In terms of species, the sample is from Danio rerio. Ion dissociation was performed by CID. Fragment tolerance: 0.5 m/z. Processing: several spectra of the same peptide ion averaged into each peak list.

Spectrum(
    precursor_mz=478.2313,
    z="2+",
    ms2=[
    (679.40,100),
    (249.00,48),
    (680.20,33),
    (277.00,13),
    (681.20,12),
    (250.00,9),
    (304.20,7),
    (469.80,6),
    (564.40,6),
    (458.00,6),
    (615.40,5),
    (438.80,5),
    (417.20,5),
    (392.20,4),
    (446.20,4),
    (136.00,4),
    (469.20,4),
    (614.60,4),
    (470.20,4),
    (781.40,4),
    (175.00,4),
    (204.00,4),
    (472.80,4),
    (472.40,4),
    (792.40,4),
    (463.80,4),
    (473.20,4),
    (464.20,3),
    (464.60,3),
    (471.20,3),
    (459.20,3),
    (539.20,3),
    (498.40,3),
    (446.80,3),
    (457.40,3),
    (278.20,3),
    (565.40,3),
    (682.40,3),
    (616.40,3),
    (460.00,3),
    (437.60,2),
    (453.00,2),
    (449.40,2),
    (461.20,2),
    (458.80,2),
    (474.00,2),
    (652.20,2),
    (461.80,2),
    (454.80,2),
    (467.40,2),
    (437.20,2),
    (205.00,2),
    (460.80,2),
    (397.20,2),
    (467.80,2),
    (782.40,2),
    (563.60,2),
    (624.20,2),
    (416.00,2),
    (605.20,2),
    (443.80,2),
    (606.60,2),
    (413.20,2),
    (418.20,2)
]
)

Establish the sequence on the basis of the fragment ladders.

With a charge of 2+, the precursor at m/z 478.2313 amounts to 954.448 Da as a neutral molecule.

From a start of water plus a proton (19.018), the y ions read from the C-terminal end:
y1 175.00: +155.98 = R
y2 304.20: +129.20 = E
y3 417.20: +113.00 = L/I
y4 564.40: +147.20 = a gap consistent with F, or M(+15.99)
y5 679.40: +115.00 = D
y6 792.40: +113.00 = L/I
Remaining mass between the last y ion and MH+: 163.06 = Y

The b series is read from the N-terminus and starts from a proton (1.007):
b2 277.00: +275.99 = a mass that would fit E + F, or E + M(+15.99), or L/I + Y
b3 392.20: +115.20 = D
b4 539.20: +147.00 = a gap consistent with F, or M(+15.99)
b5 652.20: +113.00 = L/I
b6 781.40: +129.20 = E
What remains between the final b ion and the whole peptide (MH+, less water)? 156.04 = R

Partial sequence: YLD{147.00}LER. Any L could be I.

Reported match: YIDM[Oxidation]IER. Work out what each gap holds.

- M[Oxidation]: calculated 147.035, observed 147.00
Total: 954.448 Da calculated, 954.448 Da from the precursor.

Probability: 99%
Peak identities: 175.00 [y1], 249.00 [a2], 277.00 [b2], 304.20 [y2], 392.20 [b3], 417.20 [y3], 418.20 [y3 13C], 539.20 [b4], 564.40 [y4], 565.40 [y4 13C], 652.20 [b5], 679.40 [y5], 781.40 [b6], 782.40 [b6 13C], 792.40 [y6]